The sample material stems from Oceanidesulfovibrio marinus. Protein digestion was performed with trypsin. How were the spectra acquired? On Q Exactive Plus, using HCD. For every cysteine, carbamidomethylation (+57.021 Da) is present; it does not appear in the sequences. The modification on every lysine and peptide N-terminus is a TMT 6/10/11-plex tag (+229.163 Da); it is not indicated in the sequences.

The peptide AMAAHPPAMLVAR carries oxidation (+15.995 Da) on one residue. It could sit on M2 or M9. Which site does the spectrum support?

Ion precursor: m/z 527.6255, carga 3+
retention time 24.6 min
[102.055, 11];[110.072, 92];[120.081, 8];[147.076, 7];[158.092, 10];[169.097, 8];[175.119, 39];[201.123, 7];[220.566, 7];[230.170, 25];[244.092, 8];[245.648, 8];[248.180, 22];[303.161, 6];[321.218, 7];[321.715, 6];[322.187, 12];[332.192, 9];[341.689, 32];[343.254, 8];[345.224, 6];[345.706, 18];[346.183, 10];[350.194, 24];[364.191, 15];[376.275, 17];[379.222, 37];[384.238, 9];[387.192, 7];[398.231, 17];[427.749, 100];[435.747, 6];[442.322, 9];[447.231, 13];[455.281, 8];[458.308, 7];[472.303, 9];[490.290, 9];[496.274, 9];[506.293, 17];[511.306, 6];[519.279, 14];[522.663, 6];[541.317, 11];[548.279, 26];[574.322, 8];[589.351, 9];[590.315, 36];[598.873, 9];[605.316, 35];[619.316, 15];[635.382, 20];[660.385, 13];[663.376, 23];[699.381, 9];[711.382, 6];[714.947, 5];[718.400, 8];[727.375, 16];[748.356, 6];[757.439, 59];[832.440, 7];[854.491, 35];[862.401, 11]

It is M2, and not M9, that fits y7²⁺ at 379.222, y8²⁺ at 427.749 and y7 at 757.439. Localized to M2: AM[Oxidation]AAHPPAMLVAR.

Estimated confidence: 99%
Fragment matches:
y8²⁺ 427.749
H immonium 110.072
y7 757.439
y1 175.119
y7²⁺ 379.222
b4 590.315
y8 854.491
cleaved tag 230.170
b5-CH4SO 663.376
precursor-CH4SO³⁺ 506.293
b5 727.375
b5²⁺ 364.191
b3 519.279
y6 660.385
y6-NH3²⁺ 322.187
y1-NH3 158.092
y9²⁺ 496.274
y5 589.351
a5 699.381
internal-PA 169.097
b3-CH4SO 455.281
y4 458.308
y3 345.224
Probably mixed in: IM[Oxidation]DINEATTGNR (3+, m/z 527.27): y3 346.183, y4 447.231, b2 490.290, y5 548.279, b3 605.316, y6 619.316, b4 718.400, y7 748.356, b5 832.440, y8 862.401